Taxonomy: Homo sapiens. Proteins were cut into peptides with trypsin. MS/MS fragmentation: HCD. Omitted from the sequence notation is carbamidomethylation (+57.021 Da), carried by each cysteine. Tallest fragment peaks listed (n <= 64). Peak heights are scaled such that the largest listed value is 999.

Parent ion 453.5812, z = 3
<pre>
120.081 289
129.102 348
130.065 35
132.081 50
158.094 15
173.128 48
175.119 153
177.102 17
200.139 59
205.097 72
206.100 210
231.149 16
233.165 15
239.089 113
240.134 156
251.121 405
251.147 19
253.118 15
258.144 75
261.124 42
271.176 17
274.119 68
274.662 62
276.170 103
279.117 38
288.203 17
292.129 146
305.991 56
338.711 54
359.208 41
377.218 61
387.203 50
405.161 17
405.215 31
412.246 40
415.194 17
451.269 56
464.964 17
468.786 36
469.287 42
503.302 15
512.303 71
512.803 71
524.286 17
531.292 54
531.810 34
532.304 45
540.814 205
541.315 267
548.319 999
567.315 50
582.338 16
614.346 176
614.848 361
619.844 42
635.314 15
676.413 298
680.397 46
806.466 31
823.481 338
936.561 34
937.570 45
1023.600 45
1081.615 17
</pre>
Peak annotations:
175.119: y1
288.203: y2
451.269: y3
548.319: y4
274.662: y4^2+
676.413: y5
338.711: y5^2+
823.481: y6
412.246: y6^2+
936.561: y7
468.786: y7^2+
1023.600: y8
512.303: y8^2+
540.814: y9^2+
614.346: y10^2+
279.117: b2
158.094: y1-17
271.176: y2-17
531.292: y4-17
503.302: y8-18^2+
531.810: y9-18^2+
532.304: y9-17^2+
405.161: b4-18
251.121: a2
177.102: int. FG-28
205.097: int. FG
240.134: int. GSL-18
258.144: int. GSL
261.124: int. PY
274.119: int. FGS-18
276.170: int. FK
292.129: int. FGS
405.215: int. FGSL
120.081: imm F
469.287: y7^2+ M+1
512.803: y8^2+ M+1
541.315: y9^2+ M+1
Best match: MFGSLFKPYIR
Assignment confidence: almost certain, 99%
Elemental formula: C66H99N15O14S; Precursor error: +0.1 ppm; Protein: Pleckstrin homology domain-containing family G member 5 (PLEKHG5, O94827); Organism: Homo sapiens; Observed mass: 1357.722 Da; Stretches of unproven order: none